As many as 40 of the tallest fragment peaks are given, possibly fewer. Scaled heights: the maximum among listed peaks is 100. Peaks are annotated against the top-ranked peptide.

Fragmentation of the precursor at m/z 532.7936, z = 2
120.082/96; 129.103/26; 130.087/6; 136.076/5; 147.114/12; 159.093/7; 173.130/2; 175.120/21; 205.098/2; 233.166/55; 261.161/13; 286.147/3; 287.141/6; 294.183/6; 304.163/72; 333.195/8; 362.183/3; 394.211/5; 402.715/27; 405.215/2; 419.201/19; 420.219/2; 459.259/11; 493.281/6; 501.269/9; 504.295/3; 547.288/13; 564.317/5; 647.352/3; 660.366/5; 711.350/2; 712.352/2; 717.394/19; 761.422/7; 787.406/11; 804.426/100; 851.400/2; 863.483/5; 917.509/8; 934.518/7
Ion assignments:
- 175.120: y1
- 304.163: y2
- 547.288: y4
- 660.366: y5
- 717.394: y6
- 804.426: y7
- 402.715: y7++
- 917.509: y8
- 459.259: y8++
- 261.161: b2
- 405.215: b4
- 761.422: b7
- 787.406: y7-NH3
- 233.166: a2
- 120.082: imm F
Assignment: FLSGLKDER - high
Molecular formula: C47H77N13O15
Bond coverage: 7 of 8
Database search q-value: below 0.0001
Protein: 6-phosphogluconate dehydrogenase, decarboxylating 2 (PGD2, Q9FWA3)
Taxon: Arabidopsis thaliana

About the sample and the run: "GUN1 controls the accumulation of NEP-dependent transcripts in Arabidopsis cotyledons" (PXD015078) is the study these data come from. The biological material was derived from Arabidopsis thaliana. Recorded for this sample: strain: Col-0; genotype: wild type; material: seedlings (cotyledons); treatment: lincomycin; time: 6 days after sowing; extract: soluble protein fraction. Digestion: trypsin. Spectra from Q Exactive.